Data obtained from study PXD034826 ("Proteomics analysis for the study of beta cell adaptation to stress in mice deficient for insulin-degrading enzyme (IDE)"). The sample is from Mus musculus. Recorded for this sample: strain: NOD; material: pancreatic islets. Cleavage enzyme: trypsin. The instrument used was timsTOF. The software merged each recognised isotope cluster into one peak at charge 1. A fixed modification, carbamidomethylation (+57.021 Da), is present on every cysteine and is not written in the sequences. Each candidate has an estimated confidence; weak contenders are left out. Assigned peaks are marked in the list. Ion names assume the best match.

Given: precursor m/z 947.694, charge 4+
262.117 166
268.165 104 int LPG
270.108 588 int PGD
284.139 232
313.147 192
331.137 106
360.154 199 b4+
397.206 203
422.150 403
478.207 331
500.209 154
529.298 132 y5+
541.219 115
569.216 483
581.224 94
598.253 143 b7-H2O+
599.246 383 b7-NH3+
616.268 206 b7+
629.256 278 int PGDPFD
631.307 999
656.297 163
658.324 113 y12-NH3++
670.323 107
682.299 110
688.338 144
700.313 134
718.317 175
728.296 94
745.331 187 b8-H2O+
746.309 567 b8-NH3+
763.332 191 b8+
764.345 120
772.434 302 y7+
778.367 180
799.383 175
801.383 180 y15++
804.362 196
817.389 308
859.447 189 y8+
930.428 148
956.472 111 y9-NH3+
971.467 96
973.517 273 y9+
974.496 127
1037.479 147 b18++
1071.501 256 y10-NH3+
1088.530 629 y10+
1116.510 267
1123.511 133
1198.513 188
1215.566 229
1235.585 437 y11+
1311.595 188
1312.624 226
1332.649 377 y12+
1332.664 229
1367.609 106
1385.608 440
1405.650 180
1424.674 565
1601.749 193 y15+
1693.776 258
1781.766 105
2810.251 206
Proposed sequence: SNTGGQAFPQCVFDHWQILPGDPFDNSSRPSQVV
Estimated confidence: 90%
Other possibilities: none in contention
Molecular formula: C167H243N47O53S | Intensity explained: 41% | Protein: Elongation factor 2 (Eef2, P58252) | Protein's organism: Mus musculus | Residues whose order the peaks leave open: S1-G4, G5-A7, P9-I18, P20-D22, S28-R29, P30-V34